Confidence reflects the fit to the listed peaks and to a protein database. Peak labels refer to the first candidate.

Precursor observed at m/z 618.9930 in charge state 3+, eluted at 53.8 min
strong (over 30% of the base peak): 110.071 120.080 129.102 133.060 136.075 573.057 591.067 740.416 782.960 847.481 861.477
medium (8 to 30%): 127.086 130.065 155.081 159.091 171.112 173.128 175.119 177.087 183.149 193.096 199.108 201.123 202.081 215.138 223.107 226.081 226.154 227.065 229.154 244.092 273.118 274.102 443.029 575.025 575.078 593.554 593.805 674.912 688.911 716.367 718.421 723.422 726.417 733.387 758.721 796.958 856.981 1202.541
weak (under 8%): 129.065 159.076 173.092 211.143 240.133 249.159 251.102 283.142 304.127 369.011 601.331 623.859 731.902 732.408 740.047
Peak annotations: 129.102: b2++ | 136.075: immonium Y | 159.076: y2-H2O | 177.087: y2 | 273.118: y3-H2O | 274.102: y3-NH3 | 601.331: b11++ | 733.387: b13++
Best candidate: KKNEPLASYLGYTVNSA [90%]
PTMs: none
Formula: C83H131N21O27
Calculated mass: 1853.9523 Da
Precursor error: +2.6 ppm
Matched intensity: 20%
Cleavages seen: 4 of 16
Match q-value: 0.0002
Source protein: Integrin alpha-1 (ITGA1, P56199)
Taxon: Homo sapiens
Neutral mass: 1853.957 Da
Stretches of unproven order: N3-G11, Y12-T13, V14-N15, S16-A17

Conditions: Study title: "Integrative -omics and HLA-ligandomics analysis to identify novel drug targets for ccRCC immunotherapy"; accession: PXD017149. Source species: Homo sapiens. Experimental condition: material: tumor tissue; clinical group: clear cell renal cell carcinoma; extract: HLA class II peptides (Tü39 and L243 immunoprecipitation). Measurement was carried out with no protease digestion. Setup: LTQ Orbitrap, HCD.